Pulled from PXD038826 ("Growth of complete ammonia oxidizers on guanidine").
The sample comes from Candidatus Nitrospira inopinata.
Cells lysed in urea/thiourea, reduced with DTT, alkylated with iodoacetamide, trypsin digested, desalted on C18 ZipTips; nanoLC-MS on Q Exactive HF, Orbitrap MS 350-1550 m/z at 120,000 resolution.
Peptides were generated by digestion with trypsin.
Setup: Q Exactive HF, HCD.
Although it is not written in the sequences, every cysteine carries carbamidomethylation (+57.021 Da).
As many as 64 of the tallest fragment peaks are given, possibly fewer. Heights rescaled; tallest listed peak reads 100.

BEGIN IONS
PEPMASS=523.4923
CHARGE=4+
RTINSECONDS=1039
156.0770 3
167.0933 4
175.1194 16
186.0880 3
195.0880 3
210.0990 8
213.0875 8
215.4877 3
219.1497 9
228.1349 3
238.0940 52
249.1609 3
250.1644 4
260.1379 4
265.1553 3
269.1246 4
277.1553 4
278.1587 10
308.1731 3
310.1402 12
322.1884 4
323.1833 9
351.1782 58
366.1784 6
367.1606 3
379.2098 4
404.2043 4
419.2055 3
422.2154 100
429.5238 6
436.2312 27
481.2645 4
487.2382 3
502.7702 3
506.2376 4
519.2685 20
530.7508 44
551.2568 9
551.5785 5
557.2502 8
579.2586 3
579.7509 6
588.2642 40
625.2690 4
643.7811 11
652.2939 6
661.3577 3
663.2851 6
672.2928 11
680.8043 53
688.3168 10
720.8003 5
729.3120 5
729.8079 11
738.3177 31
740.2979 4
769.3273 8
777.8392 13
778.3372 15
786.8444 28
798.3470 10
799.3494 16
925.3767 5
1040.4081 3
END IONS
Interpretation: (+43.01)-GHLAPPDGQDSERHDNFR
Estimated confidence: 85%
Runners-up: none
Formula: C86H127N31O31
Calculated mass: 2089.9314 Da
Explained intensity: 82%
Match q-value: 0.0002
Taxon: Candidatus Nitrospira
Measured neutral mass: 2089.940 Da
Order not shown by the fragments: G1-H2, E12-R13
What each peak is: 175.1194 (y1); 186.0880 (internal GQ); 210.0990 (a2); 213.0875 (internal PD); 238.0940 (b2); 260.1379 (b5++); 310.1402 (internal PPD); 322.1884 (y2); 323.1833 (a3); 351.1782 (b3); 366.1784 (b7++); 367.1606 (internal PPDG); 404.2043 (b4-H2O); 419.2055 (y3-NH3); 422.2154 (b4); 436.2312 (y3); 487.2382 (y7++); 519.2685 (b5); 530.7508 (y8++); 551.2568 (y4); 557.2502 (y14+++); 579.2586 (y9-H2O++); 579.7509 (y9-NH3++); 588.2642 (y9++); 643.7811 (y10-NH3++); 652.2939 (y10++); 672.2928 (y11-NH3++); 680.8043 (y11++); 688.3168 (y5); 729.3120 (y12-H2O++); 729.8079 (y12-NH3++); 738.3177 (y12++); 777.8392 (y13-H2O++); 778.3372 (y13-NH3++); 786.8444 (y13++)